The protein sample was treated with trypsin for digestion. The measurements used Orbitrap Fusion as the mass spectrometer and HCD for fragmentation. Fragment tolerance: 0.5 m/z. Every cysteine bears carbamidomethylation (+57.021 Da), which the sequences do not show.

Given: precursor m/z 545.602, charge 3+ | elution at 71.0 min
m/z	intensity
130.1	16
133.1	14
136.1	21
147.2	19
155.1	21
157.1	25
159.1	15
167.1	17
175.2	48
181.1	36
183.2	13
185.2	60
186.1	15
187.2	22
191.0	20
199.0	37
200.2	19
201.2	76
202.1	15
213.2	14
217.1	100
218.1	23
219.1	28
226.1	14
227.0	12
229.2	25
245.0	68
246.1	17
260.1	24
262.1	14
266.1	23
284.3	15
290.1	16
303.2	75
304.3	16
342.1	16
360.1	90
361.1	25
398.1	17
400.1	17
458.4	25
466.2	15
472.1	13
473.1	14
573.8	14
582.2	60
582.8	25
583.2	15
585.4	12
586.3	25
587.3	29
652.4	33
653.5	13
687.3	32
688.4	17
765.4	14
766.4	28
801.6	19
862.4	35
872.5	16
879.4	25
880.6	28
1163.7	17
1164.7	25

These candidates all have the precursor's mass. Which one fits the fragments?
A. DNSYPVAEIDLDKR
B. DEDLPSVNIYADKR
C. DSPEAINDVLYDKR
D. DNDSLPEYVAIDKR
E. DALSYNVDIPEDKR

B

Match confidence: 99%
Peak annotations: 136.1: imm(Y); 175.2: y1; 217.1: a2; 245.0: b2; 303.2: y2; 342.1: b3-18; 360.1: b3; 361.1: b3 isotope; 473.1: b4; 573.8: b10(2+); 582.2: y10(2+); 652.4: y5; 653.5: y5 isotope; 765.4: y6; 879.4: y7